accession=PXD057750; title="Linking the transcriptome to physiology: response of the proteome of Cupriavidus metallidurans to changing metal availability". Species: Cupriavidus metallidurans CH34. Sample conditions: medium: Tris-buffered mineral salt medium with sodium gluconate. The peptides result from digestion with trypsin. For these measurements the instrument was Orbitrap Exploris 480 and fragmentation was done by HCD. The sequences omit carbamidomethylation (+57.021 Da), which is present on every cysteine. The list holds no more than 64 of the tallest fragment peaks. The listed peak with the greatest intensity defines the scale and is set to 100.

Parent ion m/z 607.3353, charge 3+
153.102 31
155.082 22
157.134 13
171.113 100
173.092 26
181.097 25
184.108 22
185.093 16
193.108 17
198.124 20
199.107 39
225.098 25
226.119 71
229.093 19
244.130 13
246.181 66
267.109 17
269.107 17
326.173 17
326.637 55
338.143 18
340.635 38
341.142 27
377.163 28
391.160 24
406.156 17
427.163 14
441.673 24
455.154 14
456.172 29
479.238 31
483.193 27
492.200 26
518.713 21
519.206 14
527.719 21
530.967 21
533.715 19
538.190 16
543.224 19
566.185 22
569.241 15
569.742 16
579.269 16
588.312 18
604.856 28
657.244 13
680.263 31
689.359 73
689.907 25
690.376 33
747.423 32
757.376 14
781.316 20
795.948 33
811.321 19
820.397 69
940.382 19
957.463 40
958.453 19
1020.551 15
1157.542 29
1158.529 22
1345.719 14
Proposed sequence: AGTPDGLPRPSVTPVEVK (fairly high, 90%)
Chemical formula: C80H134N22O26 | Precursor error: +0.1 ppm | Matched intensity: 12% | Protein's organism: Cupriavidus metallidurans | Stretches of unproven order: A1-T3, G6-L7, P8-E16, V17-K18
Marked peaks: y2 at 246.181 | y11^2 at 604.856 | y13^2 at 689.907 | y14^2 at 747.423 | y15^2 at 795.948 | y15^3 at 530.967